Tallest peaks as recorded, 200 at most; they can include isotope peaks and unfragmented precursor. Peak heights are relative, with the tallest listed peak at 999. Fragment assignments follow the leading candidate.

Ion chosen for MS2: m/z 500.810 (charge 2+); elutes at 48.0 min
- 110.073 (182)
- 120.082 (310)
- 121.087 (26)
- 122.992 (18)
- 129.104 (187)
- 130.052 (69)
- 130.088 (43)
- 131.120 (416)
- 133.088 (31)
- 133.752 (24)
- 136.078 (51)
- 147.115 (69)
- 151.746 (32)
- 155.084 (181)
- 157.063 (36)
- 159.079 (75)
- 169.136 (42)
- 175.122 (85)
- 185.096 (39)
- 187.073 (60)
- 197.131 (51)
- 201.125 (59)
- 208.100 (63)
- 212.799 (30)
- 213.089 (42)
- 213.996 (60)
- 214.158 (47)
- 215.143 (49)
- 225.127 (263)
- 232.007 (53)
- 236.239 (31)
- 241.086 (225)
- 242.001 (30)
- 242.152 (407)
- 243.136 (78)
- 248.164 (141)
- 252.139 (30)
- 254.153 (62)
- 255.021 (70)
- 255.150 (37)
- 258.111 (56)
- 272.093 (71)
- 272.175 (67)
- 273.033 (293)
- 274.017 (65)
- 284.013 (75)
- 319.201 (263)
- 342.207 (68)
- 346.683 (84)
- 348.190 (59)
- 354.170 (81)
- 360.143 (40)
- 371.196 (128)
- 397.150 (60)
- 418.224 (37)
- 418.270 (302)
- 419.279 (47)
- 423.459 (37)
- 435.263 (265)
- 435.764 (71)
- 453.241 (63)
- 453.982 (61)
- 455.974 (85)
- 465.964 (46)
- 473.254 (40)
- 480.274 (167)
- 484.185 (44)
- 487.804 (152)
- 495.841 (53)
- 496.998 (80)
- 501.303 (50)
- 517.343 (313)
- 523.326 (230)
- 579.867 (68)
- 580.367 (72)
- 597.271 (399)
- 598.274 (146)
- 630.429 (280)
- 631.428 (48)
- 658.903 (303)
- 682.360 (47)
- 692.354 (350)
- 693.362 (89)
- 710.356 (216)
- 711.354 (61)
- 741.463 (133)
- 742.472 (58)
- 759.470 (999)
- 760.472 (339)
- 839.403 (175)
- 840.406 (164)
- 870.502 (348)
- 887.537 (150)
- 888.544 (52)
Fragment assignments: y1 at 147.115; y2 at 248.164; y3 at 319.201; y4 at 418.270; y5 at 517.343; y6 at 630.429; y7 at 759.470; y8 at 887.537; b2 at 242.152; b3 at 371.196; y1-H2O at 129.104; y1-NH3 at 130.088; y4-NH3 2+ at 201.125; y7-H2O at 741.463; y8-NH3 at 870.502; y8-H2O 2+ at 435.263; b2-NH3 at 225.127; b3-NH3 at 354.170; a2 at 214.158; internal ELV at 342.207; y8-H2O 2+ isotope at 435.764; y6 isotope at 631.428; y7-H2O isotope at 742.472; y7 isotope at 760.472; y8 isotope at 888.544
Peptide: LQELVVATK (very strong)
From protein: Coiled-coil domain-containing protein 40 (CCDC40, Q4G0X9)

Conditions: The sample under study is from Homo sapiens. The peptide ions were fragmented by HCD.